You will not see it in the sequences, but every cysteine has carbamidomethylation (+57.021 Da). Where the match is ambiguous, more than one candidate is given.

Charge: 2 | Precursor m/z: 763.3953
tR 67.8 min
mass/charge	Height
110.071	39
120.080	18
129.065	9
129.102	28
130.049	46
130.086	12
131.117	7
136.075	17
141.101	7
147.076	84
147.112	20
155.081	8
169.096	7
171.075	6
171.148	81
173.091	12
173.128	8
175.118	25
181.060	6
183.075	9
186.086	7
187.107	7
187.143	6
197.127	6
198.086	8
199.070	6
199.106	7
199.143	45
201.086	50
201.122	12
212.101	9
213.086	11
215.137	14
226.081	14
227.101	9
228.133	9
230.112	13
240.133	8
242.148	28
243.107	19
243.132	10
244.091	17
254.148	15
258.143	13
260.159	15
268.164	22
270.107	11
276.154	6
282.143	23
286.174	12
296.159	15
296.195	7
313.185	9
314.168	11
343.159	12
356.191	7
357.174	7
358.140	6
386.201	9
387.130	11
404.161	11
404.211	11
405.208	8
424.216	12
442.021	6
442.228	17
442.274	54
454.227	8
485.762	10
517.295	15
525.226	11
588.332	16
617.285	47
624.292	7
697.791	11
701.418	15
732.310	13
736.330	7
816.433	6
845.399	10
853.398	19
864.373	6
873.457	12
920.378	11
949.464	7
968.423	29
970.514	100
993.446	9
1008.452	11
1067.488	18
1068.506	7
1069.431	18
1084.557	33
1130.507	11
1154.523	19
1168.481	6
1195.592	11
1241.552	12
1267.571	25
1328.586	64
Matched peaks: 147.112 [y1], 276.154 [y2], 404.211 [y3], 517.295 [y4], 588.332 [y5], 701.418 [y6], 816.433 [y7], 873.457 [y8], 970.514 [y9], 485.762 [y9²⁺], 1084.557 [y10], 201.086 [b2], 314.168 [b3], 442.228 [b4], 129.102 [y1-H2O], 130.086 [y1-NH3], 258.143 [y2-H2O], 386.201 [y3-H2O], 1195.592 [y11-NH3], 183.075 [b2-H2O], 296.159 [b3-H2O], 424.216 [b4-H2O], 173.091 [a2], 286.174 [a3], 270.107 [int(PGD)], 313.185 [int(AIQ)], 356.191 [int(IQN)], 357.174 [int(GDLA)], 454.227 [int(PGDLA)]
Proposed sequence: EAIQNPGDLALQEK
Match probability: 0.99
Calculated monoisotopic mass: 1524.7784 Da | Precursor error: -1.5 ppm | Explained intensity: 29% | Bond coverage: 12 of 13 | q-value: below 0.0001 | Measured neutral mass: 1524.776 Da

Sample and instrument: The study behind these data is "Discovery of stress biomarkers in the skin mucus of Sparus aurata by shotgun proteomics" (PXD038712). The sample under study is from Sparus aurata. Conditions of this sample: material: skin mucus; treatment: hypoxia. Proteins were cut into peptides with trypsin. Acquisition was done on Q Exactive.